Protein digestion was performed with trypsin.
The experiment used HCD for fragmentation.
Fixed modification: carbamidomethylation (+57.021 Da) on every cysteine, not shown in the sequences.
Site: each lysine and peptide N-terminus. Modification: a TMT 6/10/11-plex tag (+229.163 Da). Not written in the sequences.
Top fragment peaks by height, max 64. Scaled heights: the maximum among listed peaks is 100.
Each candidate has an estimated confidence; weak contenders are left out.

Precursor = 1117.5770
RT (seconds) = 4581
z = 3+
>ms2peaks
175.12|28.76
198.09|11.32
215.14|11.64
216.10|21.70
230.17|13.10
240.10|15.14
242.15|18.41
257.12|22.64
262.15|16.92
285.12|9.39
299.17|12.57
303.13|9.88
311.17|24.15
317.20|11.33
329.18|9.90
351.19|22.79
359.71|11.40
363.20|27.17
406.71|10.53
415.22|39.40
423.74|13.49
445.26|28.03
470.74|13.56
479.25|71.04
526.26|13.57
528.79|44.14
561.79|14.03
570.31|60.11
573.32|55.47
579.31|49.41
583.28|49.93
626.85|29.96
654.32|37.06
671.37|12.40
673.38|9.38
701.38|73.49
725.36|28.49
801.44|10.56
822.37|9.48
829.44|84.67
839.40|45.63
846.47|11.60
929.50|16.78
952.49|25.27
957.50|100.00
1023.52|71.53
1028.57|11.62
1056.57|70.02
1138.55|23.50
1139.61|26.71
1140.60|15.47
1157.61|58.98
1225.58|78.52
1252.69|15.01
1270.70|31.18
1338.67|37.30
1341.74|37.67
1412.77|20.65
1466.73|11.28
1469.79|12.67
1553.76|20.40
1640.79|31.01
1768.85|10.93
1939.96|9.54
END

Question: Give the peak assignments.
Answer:
175.12,y1
198.09,int(QS-H2O)
215.14,int(TL)
216.10,int(QS)
230.17,whole tag
242.15,int(LQ)
257.12,int(QQ)
262.15,y2
285.12,int(QSS-H2O)
299.17,int(GLQ)
303.13,int(QSS)
311.17,int(QVT-H2O)
317.20,b1
329.18,int(QVT)
363.20,y3
445.26,b2
526.26,y4
573.32,b3
583.28,y5
654.32,y6
673.38,a4
701.38,b4
725.36,y7
801.44,a5
822.37,y8-NH3
829.44,b5
839.40,y8
929.50,a6
952.49,y9
957.50,b6
1023.52,y10
1028.57,a7
1056.57,b7
1138.55,y11
1139.61,b8-H2O
1157.61,b8
1225.58,y12
1252.69,b9-H2O
1270.70,b9
1338.67,y13
1341.74,b10
1412.77,b11
1466.73,y14
1469.79,b12
1553.76,y15
1640.79,y16
1768.85,y17

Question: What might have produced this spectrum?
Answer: {"SQQQQQVTLAAGLQSSQISDALNAAGYTSR": "99%"}

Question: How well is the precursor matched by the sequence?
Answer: The calculated m/z is 1117.5761, so the error is +0.8 ppm.

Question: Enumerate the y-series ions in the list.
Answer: y1, y2, y3, y4, y5, y6, y7, y8, y9, y10, y11, y12, y13, y14, y15, y16 and y17.